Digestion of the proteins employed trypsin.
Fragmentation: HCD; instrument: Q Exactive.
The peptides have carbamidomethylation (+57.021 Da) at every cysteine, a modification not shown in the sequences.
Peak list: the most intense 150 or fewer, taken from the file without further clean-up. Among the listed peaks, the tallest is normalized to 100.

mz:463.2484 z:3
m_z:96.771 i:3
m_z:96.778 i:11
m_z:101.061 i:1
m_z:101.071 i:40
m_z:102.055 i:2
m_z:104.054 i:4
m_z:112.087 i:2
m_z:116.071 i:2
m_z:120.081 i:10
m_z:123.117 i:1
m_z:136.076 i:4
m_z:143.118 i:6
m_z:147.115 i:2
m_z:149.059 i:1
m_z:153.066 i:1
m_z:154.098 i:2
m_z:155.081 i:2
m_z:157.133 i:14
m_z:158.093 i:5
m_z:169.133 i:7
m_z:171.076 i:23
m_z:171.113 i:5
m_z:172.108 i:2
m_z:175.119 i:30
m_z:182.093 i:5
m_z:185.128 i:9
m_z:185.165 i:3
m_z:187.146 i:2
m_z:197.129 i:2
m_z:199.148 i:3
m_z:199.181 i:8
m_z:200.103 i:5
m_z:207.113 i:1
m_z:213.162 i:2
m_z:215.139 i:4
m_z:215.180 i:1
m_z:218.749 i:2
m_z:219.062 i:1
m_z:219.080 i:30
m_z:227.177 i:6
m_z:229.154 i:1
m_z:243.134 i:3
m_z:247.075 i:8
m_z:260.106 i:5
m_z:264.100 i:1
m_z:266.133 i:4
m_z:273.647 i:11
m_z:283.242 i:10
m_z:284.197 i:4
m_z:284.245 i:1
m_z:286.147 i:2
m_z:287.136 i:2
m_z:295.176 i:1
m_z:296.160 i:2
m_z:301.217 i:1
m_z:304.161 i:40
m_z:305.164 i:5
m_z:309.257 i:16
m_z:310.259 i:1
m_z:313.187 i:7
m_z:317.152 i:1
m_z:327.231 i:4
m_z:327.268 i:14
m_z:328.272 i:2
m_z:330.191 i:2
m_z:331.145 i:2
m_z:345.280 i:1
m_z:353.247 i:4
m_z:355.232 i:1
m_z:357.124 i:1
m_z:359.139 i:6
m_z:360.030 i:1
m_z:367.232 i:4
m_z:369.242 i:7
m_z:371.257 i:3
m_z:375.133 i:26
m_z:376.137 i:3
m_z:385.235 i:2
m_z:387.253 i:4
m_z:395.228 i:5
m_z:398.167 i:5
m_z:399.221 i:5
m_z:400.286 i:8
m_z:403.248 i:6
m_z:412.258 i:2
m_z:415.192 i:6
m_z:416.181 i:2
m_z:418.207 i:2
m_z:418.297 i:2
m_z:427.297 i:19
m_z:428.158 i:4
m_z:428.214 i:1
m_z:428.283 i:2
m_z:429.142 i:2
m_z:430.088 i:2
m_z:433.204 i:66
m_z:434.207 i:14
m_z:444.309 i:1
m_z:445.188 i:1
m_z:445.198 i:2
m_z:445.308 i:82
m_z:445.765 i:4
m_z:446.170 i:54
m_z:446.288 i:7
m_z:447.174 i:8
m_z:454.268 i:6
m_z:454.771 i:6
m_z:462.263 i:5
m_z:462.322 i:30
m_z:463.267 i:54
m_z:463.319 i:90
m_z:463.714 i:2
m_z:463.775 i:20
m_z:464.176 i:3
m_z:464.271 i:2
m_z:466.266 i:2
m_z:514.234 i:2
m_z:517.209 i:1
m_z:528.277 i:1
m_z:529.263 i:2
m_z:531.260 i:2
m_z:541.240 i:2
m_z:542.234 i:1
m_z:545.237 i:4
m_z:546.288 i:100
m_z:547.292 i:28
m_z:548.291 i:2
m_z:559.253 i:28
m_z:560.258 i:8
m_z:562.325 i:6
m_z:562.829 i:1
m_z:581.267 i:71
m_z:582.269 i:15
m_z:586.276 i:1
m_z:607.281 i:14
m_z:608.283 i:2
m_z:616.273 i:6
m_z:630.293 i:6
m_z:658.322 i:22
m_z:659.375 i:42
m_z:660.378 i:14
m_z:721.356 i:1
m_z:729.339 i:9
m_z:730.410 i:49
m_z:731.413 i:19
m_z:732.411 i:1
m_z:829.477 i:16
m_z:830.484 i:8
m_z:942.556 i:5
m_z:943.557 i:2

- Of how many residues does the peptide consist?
  The peptide has 12 residues.

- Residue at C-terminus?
  Arginine, R.

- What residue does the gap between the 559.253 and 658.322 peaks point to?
  Gap 99.069: valine (V), residue mass 99.068.

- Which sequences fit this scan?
  * DMQAIVALLEER (0.99)

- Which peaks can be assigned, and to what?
  y4: 546.29
y3: 433.20
b4: 446.17
y6: 730.41
y5: 659.38
imm(Q): 101.07
y2: 304.16
a2: 219.08
y1: 175.12
y4 M+1: 547.29
b5: 559.25
b3: 375.13
b6: 658.32
y6 M+1: 731.41
y7: 829.48
int AI-CO: 157.13
y5 M+1: 660.38
y3 M+1: 434.21
y4^2+: 273.65
int AI: 185.13
b4 M+1: 447.17
b5 M+1: 560.26
int LL-CO: 199.18
y7 M+1: 830.48
b2: 247.08
int QAI: 313.19
y10-H2O^2+: 562.33
int LL: 227.18
int VA-CO: 143.12
y3-H2O: 415.19
int QA: 200.10
int MQ: 260.11
y1-NH3: 158.09
int VA: 171.11
y8: 942.56
y2 M+1: 305.16
int AIV: 284.20
int LE-CO: 215.14
imm(M): 104.05
b4-H2O: 428.16
int LE: 243.13
b3 M+1: 376.14
y4-NH3: 529.26
y4 M+2: 548.29
a5: 531.26
y5^2+: 330.19
int QA-CO: 172.11
y2-NH3: 287.14
b5-H2O: 541.24
int MQA: 331.15
imm(R-NH3): 112.09
b4-NH3: 429.14
int QAIV: 412.26
imm(E): 102.06
y3-NH3: 416.18
y8 M+1: 943.56
y4-H2O: 528.28
y6 M+2: 732.41
b3-H2O: 357.12
int AIVA: 355.23
y10-H2O^2+ M+1: 562.83

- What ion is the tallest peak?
  At m/z 546.288: y4, corresponding to the last 4 residues (LEER), charge 1+.

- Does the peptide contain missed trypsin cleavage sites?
  No site was missed.